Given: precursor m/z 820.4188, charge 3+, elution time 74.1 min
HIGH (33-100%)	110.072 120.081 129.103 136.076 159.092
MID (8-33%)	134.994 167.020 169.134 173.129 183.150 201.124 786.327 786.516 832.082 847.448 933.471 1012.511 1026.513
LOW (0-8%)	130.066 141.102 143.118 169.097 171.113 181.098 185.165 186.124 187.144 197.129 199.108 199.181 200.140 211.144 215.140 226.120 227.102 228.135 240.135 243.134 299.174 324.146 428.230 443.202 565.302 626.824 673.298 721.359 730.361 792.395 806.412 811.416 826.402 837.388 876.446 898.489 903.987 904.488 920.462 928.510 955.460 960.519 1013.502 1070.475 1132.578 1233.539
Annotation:
| m/z | ion |
|---|---|
| 1070.475 | y8 |
| 1233.539 | y9 |
| 837.388 | y13++ |
| 876.446 | b15-NH3++ |
| 299.174 | int. VQA |
| 110.072 | imm(H) |
| 120.081 | imm(F) |
| 136.076 | imm(Y) |
Sequences that fit:
- KFVQAVIPTIEYDYTRHFTM [90%]
Elemental formula: C115H171N27O31S
Theoretical neutral mass: 2458.2355 Da
Precursor error: -0.4 ppm
Bond coverage: 3 of 19
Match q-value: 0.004
Protein: Ubiquitin-like-conjugating enzyme ATG3 (ATG3, Q9NT62)
Position in protein: 295-314
Protein's organism: Homo sapiens
Measured neutral mass: 2458.235 Da
Order taken from the database: K1-I7, P8-E11, D13-M20

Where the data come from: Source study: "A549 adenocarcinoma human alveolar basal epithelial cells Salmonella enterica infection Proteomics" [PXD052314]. Organisms in this study: Escherichia coli and Homo sapiens. Recorded for this sample: strain: A549; material: cells. These peptides were analyzed without prior protease digestion. Instrument used: Orbitrap Exploris 480. Fragmentation used: HCD.